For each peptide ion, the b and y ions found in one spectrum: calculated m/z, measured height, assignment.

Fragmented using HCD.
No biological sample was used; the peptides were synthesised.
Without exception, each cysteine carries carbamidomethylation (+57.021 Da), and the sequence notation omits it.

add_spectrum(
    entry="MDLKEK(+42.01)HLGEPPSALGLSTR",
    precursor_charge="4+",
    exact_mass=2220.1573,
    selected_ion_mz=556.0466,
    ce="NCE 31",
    masses=np.array([175.119,238.645,247.075,276.167,323.698,360.159,363.199,440.892,462.734,476.283,499.785,519.276,533.304,547.787,612.308,617.296,621.343,646.388,660.834,709.361,717.425,752.877,787.402,788.395,804.457,873.448,924.461,1037.545,1223.609]),
    heights=np.array([5,1,4,3,3,2,30,3,1,19,1,2,100,1,16,1,2,15,19,1,4,9,1,23,4,3,2,3,15]),
    annotation=["y1","y4++","b2","y2","y6++","b3","y3","b11+++","b7++","y4","y10++","b8++","y5","b9++","b10++","b5","y17+++","y6","b11++","b12++","y7","b13++","b6","b14++","y8","b16++","b7","b8","b10"]
)

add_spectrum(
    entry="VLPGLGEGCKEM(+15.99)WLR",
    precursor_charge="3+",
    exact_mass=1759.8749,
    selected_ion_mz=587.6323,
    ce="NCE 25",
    masses=np.array([213.160,548.257,641.289,697.831,726.342,774.869]),
    heights=np.array([22,3,14,5,14,100]),
    annotation=["b2","y8++","y10++","y11++","y12++","y13++"]
)

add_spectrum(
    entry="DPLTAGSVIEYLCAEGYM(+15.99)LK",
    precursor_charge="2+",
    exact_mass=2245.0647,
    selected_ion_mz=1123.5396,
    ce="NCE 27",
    masses=np.array([213.087,260.197,326.171,407.232,427.219,498.256,555.277,570.296,627.317,642.309,741.378,756.360,827.397,854.462,983.504,987.427,1100.511,1146.568,1259.652,1263.575,1392.617,1505.701,1604.770,1691.802,1748.823,1819.860,1920.908]),
    heights=np.array([19,13,31,15,55,30,42,12,52,32,21,26,23,33,24,61,43,15,8,50,64,100,27,13,40,25,10]),
    annotation=["b2","y2","b3","y3","b4","b5","b6","y4","y5","b7","b8","y6","y7","b9","b10","y8","y9","b11","b12","y10","y11","y12","y13","y14","y15","y16","y17"]
)

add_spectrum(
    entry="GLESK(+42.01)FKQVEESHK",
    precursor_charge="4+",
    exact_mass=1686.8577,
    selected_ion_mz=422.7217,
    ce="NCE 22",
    masses=np.array([147.113,171.113,300.155,315.148,364.682,371.204,377.865,428.712,434.566,463.577,480.761,492.759,500.246,506.591,530.295,544.286,557.293,566.293,629.289,651.346,694.862,728.357]),
    heights=np.array([2,29,1,3,5,3,1,4,5,44,1,7,16,100,3,1,4,20,22,8,6,10]),
    annotation=["y1","b2","b3","y5++","y6++","y3","y9+++","y7++","y10+++","y11+++","b8++","y8++","y4","y12+++","b9++","y13+++","b5","y9++","y5","y10++","y11++","y6"]
)

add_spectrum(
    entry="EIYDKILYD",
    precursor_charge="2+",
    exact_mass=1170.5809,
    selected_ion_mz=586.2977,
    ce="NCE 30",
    masses=np.array([134.045,243.134,297.108,410.192,465.234,649.319,651.371,762.403,766.398,875.487,929.461]),
    heights=np.array([41,46,100,5,8,9,19,20,41,22,67]),
    annotation=["y1","b2","y2","y3","y7++","b5","y5","b6","y6","b7","y7"]
)

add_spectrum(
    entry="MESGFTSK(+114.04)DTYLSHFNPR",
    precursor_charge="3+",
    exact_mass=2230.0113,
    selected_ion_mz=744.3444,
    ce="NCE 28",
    masses=np.array([175.119,261.090,272.172,335.675,348.122,379.191,386.215,405.144,435.733,517.264,533.283,552.212,567.788,625.302,670.342,746.371,757.374,789.887,840.410,870.458,913.945,923.409,942.455,985.971,1033.521,1050.493,1097.457,1134.569,1249.596]),
    heights=np.array([3,45,16,5,8,5,13,4,4,3,20,3,7,8,22,18,44,43,60,20,20,3,33,100,12,19,2,12,15]),
    annotation=["y1","b2","y2","y5++","b3","y6++","y3","b4","y7++","y8++","y4","b5","y9++","y10++","y5","y11++","y6","y12++","y13++","y7","y14++","b15++","y15++","y16++","y8","y17++","b9","y9","y10"]
)

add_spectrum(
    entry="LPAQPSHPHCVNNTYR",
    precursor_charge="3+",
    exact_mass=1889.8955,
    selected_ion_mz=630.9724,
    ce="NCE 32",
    masses=np.array([175.119,211.144,282.181,338.182,410.240,439.230,532.241,553.273,580.767,649.296,667.316,692.812,731.383,741.339,766.384,777.368,805.368,840.887,889.413,926.415,1063.474,1160.527,1481.670]),
    heights=np.array([7,14,7,2,9,2,14,2,30,5,8,3,6,100,10,2,3,41,19,21,8,40,5]),
    annotation=["y1","b2","b3","y2","b4","y3","y8++","y4","y9++","y10++","y5","y11++","b7","y12++","y6","b14++","y13++","y14++","y15++","y7","y8","y9","y12"]
)

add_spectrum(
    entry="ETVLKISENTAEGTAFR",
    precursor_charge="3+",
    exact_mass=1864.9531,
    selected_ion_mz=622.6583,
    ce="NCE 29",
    masses=np.array([175.119,231.098,322.187,330.166,376.190,393.224,443.250,494.272,551.294,558.301,571.345,680.336,712.362,751.373,768.904,818.439,852.421,900.504,1014.547,1115.594,1182.539,1295.623]),
    heights=np.array([12,6,9,6,3,12,4,10,85,12,3,100,12,50,12,18,10,4,6,7,6,3]),
    annotation=["y1","b2","y2","b3","y7++","y3","b4","y4","y5","b10++","b5","y6","y13++","y7","y14++","y15++","y8","b8","b9","b10","y11","y12"]
)

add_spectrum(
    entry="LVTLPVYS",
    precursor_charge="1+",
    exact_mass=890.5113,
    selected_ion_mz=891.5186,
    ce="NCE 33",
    masses=np.array([213.160,269.113,314.207,368.182,427.292,465.234,524.344,578.318,623.413]),
    heights=np.array([41,61,84,4,7,100,7,8,4]),
    annotation=["b2","y2","b3","y3","b4","y4","b5","y5","b6"]
)

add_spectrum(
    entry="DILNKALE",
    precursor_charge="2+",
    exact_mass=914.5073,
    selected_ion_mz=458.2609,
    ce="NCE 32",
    masses=np.array([148.060,229.118,261.145,460.277,574.320,584.340,655.377,687.404]),
    heights=np.array([65,76,18,47,65,12,41,100]),
    annotation=["y1","b2","y2","y4","y5","b5","b6","y6"]
)

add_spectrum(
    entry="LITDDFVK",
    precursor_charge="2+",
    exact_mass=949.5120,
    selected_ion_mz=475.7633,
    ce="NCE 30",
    masses=np.array([147.113,227.175,246.181,393.250,419.221,508.277,623.304,724.351,837.435]),
    heights=np.array([4,13,8,6,1,9,6,100,16]),
    annotation=["y1","b2","y2","y3","y7++","y4","y5","y6","y7"]
)

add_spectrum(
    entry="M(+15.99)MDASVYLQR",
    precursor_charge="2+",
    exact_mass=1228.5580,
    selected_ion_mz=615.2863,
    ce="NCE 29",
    masses=np.array([175.119,279.083,303.178,394.110,416.262,465.147,476.248,552.179,579.325,651.248,678.393,765.425,836.462,951.489,1082.530]),
    heights=np.array([100,32,59,33,18,13,11,3,50,1,30,60,60,100,20]),
    annotation=["y1","b2","y2","b3","y3","b4","y8++","b5","y4","b6","y5","y6","y7","y8","y9"]
)